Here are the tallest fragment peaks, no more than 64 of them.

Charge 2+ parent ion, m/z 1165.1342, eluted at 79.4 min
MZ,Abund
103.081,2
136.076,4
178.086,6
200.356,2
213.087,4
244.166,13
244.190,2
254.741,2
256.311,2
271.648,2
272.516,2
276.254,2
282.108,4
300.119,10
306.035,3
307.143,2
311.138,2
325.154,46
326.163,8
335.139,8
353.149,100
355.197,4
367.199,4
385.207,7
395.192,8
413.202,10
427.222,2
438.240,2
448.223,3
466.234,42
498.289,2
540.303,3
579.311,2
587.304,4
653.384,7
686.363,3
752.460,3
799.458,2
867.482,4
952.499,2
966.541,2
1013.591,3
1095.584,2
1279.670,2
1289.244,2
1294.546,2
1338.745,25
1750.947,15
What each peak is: 244.166 (y2 +PK); 587.304 (y5 +DVE); 686.363 (y6 +V); 799.458 (y7 +L); 1013.591 (y9 +TL); 1338.745 (y12 +PLD); 1750.947 (y16); 353.149 (b2 +[Acetyl]-YF); 466.234 (b3 +I); 579.311 (b4 +L); 355.197 (y3-H2O); 335.139 (b2-H2O); 448.223 (b3-H2O); 178.086 (a1); 325.154 (a2); 438.240 (a3); 213.087 (PD internal); 282.108 (PDS-H2O internal); 300.119 (PDS internal); 413.202 (LPDS internal); 540.303 (PLDTL internal); 653.384 (PLDTLL internal); 136.076 (imm. Y)
Proposed peptides:
- [Acetyl]-YFILPDSLPLDTLLVDVEPK - weak, 40%

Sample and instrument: The sample is from Homo sapiens. Experimental condition: run type: fraction series; material: kidney cortex biopsy, pooled; fraction: gel slice 23. Proteolysis: trypsin. Spectra were acquired on Q Exactive HF.